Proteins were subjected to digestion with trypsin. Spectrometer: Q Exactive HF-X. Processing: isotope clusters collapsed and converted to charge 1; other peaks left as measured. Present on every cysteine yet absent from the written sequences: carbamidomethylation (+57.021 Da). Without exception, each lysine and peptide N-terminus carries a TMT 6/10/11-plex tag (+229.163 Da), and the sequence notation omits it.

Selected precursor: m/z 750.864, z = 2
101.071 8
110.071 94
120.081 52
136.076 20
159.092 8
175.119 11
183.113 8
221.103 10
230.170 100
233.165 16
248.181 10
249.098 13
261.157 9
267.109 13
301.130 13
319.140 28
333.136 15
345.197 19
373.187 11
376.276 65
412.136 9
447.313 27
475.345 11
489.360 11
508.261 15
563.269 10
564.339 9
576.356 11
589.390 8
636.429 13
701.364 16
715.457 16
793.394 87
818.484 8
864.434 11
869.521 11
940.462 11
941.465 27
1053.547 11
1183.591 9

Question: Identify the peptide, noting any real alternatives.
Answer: DYLGDFIEHY, almost certain

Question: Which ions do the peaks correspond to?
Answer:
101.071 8 unassigned
110.071 94 immonium H
120.081 52 immonium F
136.076 20 immonium Y
159.092 8 unassigned
175.119 11 unassigned
183.113 8 unassigned
221.103 10 unassigned
230.170 100 whole tag
233.165 16 unassigned
248.181 10 unassigned
249.098 13 unassigned
261.157 9 unassigned
267.109 13 unassigned
301.130 13 y(2)-H2O
319.140 28 y(2)
333.136 15 unassigned
345.197 19 b(1)
373.187 11 unassigned
376.276 65 unassigned
412.136 9 unassigned
447.313 27 unassigned
475.345 11 unassigned
489.360 11 unassigned
508.261 15 b(2)
563.269 10 unassigned
564.339 9 unassigned
576.356 11 unassigned
589.390 8 unassigned
636.429 13 unassigned
701.364 16 unassigned
715.457 16 unassigned
793.394 87 b(5)
818.484 8 unassigned
864.434 11 unassigned
869.521 11 unassigned
940.462 11 b(6)
941.465 27 unassigned
1053.547 11 b(7)
1183.591 9 unassigned

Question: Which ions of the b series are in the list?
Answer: b1, b2, b5, b6 and b7.

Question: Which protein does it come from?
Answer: Transcriptional activator protein Pur-alpha (PURA, Q00577), residues 112 to 121.

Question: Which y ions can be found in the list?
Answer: y2.